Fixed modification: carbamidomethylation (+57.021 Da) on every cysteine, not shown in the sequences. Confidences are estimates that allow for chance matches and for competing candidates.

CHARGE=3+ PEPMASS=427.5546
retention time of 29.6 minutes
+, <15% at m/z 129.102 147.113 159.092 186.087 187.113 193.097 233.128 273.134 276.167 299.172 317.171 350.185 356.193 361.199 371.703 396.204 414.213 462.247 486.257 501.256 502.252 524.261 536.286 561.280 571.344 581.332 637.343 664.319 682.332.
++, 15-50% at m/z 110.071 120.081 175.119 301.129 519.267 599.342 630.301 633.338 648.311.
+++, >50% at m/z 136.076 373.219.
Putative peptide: HYLFSPYPTR - firm
Modifications: none; Intensity explained: 63%; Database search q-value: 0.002; Observed mass: 1279.642 Da; Termini: one end was not made by the enzyme; Order not shown by the fragments: H1-Y2
Labelled peaks: {"110.071": "imm. H", "120.081": "imm. F", "136.076": "imm. Y", "175.119": "y1", "187.113": "y3++", "273.134": "a2", "276.167": "y2", "301.129": "b2", "317.171": "y5++", "356.193": "y3-NH3", "373.219": "y3", "396.204": "b3-H2O", "414.213": "b3", "536.286": "y4", "561.280": "b4", "630.301": "b5-H2O", "633.338": "y5", "648.311": "b5"}

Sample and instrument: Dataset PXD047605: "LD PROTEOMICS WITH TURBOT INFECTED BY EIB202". Sample source (organism): Scophthalmus maximus. Cleaved with trypsin. Note that the data were acquired on Q Exactive HF with HCD fragmentation.